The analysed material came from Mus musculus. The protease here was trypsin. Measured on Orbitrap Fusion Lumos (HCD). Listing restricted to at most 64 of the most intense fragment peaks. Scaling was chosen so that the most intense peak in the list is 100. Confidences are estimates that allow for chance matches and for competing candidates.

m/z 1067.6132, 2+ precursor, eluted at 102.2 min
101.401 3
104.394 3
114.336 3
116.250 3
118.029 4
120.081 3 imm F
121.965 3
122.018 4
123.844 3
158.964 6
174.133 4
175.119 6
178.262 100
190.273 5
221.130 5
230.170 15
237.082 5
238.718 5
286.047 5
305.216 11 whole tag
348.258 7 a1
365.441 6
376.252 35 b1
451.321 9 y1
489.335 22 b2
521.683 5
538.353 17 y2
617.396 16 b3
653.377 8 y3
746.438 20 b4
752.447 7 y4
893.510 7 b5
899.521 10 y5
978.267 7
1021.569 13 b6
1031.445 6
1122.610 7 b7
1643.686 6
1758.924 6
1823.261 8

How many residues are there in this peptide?
The peptide has 13 residues.

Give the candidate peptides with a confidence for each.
{"(+304.21)-AIQEFQTLFVDSK(+304.21)": "90%"}

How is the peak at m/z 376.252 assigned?
Identity of m/z 376.252: b1 - the first residue (A), charge 1+.

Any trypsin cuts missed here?
None.

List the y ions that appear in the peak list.
y1, y2, y3, y4 and y5.

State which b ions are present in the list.
b1, b2, b3, b4, b5, b6 and b7.